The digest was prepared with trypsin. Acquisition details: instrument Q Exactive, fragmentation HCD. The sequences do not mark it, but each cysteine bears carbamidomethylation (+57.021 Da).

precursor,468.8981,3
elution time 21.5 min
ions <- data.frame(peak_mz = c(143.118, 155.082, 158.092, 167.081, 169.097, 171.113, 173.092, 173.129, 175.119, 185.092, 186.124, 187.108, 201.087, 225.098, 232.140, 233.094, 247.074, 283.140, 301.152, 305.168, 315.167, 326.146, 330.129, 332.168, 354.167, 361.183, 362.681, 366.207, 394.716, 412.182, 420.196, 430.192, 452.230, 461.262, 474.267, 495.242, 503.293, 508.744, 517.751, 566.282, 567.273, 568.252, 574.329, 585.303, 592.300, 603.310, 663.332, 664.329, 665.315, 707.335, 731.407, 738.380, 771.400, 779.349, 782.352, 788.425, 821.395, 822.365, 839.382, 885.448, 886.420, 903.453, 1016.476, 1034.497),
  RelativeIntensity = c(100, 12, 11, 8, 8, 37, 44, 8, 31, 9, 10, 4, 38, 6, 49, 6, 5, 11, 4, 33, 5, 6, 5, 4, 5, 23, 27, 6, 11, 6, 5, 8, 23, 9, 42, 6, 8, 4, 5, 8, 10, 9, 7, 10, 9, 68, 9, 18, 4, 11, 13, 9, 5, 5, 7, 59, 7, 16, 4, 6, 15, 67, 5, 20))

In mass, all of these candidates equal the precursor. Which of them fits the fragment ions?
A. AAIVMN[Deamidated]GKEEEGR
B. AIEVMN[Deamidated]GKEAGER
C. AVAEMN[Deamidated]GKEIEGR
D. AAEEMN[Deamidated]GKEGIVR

Option C: AVAEMN[Deamidated]GKEIEGR.

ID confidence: 99%
Fragment annotation: 143.118 a2 | 158.092 y1-NH3 | 171.113 b2 | 173.092 int AE-CO | 175.119 y1 | 186.124 int GK | 201.087 int AE | 232.140 y2 | 247.074 int MN[Deamidated] | 301.152 int N[Deamidated]GK | 315.167 int GKE | 361.183 y3 | 366.207 y6 2+ | 394.716 y7 2+ | 430.192 int N[Deamidated]GKE | 452.230 y8 2+ | 474.267 y4 | 508.744 y9-H2O 2+ | 517.751 y9 2+ | 585.303 y5-H2O | 603.310 y5 | 731.407 y6 | 771.400 y7-NH3 | 788.425 y7 | 885.448 y8-H2O | 886.420 y8-NH3 | 903.453 y8 | 1016.476 y9-H2O | 1034.497 y9